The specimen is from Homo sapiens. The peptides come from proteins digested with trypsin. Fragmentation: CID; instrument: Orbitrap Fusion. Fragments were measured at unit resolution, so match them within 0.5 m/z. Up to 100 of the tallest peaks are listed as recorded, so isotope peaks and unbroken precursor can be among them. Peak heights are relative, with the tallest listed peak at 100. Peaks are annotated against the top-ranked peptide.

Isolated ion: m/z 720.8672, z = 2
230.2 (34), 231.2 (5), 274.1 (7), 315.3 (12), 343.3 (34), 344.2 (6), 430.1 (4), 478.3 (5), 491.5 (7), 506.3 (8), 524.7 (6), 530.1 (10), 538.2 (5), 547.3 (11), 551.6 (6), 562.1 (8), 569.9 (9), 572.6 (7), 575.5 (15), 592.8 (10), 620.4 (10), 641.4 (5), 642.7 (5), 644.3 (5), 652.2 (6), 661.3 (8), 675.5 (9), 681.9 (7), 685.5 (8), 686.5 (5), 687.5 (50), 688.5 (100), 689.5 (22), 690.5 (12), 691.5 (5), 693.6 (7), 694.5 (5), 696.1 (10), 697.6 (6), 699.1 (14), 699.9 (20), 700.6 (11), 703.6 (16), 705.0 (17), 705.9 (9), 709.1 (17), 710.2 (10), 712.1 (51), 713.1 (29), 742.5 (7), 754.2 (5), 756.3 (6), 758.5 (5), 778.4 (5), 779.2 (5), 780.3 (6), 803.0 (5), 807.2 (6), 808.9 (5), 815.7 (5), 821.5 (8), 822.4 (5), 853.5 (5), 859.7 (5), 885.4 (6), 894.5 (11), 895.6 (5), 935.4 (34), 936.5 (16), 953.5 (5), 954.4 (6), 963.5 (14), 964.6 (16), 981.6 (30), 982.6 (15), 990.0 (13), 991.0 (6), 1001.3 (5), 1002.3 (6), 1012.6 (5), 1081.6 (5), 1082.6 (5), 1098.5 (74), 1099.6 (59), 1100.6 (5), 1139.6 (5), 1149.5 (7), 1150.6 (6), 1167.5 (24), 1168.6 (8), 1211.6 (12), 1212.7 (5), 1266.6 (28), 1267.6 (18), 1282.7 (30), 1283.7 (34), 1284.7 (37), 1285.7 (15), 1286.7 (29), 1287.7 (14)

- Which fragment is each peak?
  y4 (547.3), y5 (661.3), y6 (821.5), y7 (935.4), y8 (1098.5), b1 (343.3), b2 (506.3), b3 (620.4), b4 (780.3), b5 (894.5), b6 (981.6), b7 (1167.5), b8 (1266.6), y5-NH3 (644.3), b6-H2O (963.5), b7-H2O (1149.5), a1 (315.3), a2 (478.3), a6 (953.5), a7 (1139.6), prec-H2O++ (712.1), y6 iso1 (822.4), b5 iso1 (895.6), y7 iso1 (936.5), b6 iso1 (982.6), y8 iso1 (1099.6), b7 iso1 (1168.6), b8 iso1 (1267.6)

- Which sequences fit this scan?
  - [TMT6plex]-IYNC[Carbamidomethyl]NSWVR | confident, 99%